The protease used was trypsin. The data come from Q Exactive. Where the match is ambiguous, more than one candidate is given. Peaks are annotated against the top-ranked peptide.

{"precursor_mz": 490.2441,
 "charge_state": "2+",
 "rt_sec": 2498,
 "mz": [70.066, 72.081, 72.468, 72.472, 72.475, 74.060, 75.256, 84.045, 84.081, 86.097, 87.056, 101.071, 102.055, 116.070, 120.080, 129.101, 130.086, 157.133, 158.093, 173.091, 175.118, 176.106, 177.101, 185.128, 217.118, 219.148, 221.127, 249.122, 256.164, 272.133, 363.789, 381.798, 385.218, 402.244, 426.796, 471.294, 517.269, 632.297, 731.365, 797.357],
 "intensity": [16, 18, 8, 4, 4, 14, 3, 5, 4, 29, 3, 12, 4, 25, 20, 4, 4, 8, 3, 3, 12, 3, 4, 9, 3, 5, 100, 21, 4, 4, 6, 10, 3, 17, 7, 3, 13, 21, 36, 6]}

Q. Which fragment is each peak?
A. 72.081 -> imm. V; 74.060 -> a1; 86.097 -> imm. L/I; 87.056 -> imm. N; 120.080 -> imm. F; 158.093 -> y1-NH3; 175.118 -> y1; 221.127 -> a2; 249.122 -> b2; 272.133 -> y2-NH3; 385.218 -> y3-NH3; 402.244 -> y3; 517.269 -> y4; 632.297 -> y5; 731.365 -> y6

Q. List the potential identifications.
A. {"TFVDDLNR": "99%"}

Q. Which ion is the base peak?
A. It is a2 at m/z 221.127: the first 2 residues (TF), charge 1+, minus CO.

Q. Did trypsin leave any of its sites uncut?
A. Count: 0.